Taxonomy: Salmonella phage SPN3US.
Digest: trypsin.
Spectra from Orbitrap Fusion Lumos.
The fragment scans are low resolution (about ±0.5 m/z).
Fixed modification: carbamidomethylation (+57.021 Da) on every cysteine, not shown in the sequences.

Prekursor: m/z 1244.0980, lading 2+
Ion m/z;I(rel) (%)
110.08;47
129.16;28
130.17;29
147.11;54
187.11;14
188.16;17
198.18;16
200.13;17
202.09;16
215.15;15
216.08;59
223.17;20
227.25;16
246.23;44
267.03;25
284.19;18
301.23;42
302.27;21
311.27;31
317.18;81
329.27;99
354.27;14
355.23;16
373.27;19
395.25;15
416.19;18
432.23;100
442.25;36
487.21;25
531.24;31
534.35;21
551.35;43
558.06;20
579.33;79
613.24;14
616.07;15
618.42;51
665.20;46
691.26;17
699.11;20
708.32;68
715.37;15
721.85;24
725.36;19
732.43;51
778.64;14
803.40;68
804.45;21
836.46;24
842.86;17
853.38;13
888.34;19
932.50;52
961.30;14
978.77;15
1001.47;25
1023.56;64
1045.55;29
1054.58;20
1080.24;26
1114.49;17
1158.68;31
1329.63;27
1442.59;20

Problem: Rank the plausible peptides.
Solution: {"NTLLHEQW[+31.9898]CDLLEANSVDAVK": "90%"}

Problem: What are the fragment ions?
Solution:
147.11	y1
246.23	y2
317.18	y3
432.23	y4
531.24	y5
618.42	y6
732.43	y7
803.40	y8
932.50	y9
1045.55	y10
1158.68	y11
1023.56	y17 2+
1080.24	y18 2+
216.08	b2
329.27	b3
442.25	b4
579.33	b5
708.32	b6
836.46	b7
1054.58	b8
1329.63	b10
665.20	b10 2+
1442.59	b11
721.85	b11 2+
842.86	b13 2+
129.16	y1-H2O
130.17	y1-NH3
715.37	y7-NH3
198.18	b2-H2O
311.27	b3-H2O
691.26	b6-NH3
188.16	a2
301.23	a3
551.35	a5
110.08	Imm-H
804.45	y8 iso1